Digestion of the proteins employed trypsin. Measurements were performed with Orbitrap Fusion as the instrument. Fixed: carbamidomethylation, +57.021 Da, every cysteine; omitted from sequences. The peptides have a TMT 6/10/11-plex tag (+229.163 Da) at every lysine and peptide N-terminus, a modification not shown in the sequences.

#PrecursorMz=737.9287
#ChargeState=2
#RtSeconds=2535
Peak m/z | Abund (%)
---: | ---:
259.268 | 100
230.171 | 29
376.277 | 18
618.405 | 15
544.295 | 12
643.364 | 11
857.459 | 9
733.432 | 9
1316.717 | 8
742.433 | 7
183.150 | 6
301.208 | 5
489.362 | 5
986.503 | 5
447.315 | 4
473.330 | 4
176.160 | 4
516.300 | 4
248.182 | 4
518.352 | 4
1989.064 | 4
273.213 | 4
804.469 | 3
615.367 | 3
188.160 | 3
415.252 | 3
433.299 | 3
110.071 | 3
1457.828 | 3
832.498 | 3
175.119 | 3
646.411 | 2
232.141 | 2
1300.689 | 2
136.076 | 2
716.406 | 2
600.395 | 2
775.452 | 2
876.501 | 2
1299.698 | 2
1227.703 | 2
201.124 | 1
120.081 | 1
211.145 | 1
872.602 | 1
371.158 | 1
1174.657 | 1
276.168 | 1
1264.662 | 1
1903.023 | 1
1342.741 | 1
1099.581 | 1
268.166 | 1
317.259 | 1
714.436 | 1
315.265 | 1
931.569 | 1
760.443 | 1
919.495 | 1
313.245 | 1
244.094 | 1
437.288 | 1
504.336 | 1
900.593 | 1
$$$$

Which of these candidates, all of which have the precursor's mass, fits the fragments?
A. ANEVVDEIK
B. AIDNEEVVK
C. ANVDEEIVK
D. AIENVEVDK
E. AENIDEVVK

Choice A (ANEVVDEIK). Count of matched b and y ions: 15 for A, 6 for B, 5 for C, 4 for D and 6 for E.

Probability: 99%
Interpreted peaks: {"y(1)": 376.277, "y(2)": 489.362, "y(3)": 618.405, "y(4)": 733.432, "y(5)": 832.498, "y(6)": 931.569, "y(8)": 1174.657, "b(1)": 301.208, "b(2)": 415.252, "b(3)": 544.295, "b(4)": 643.364, "b(5)": 742.433, "b(6)": 857.459, "b(7)": 986.503, "b(8)": 1099.581, "y(3)-H2O": 600.395, "y(4)-NH3": 716.406, "a(1)": 273.213, "a(3)": 516.300, "a(4)": 615.367, "a(5)": 714.436, "intact tag": 230.171}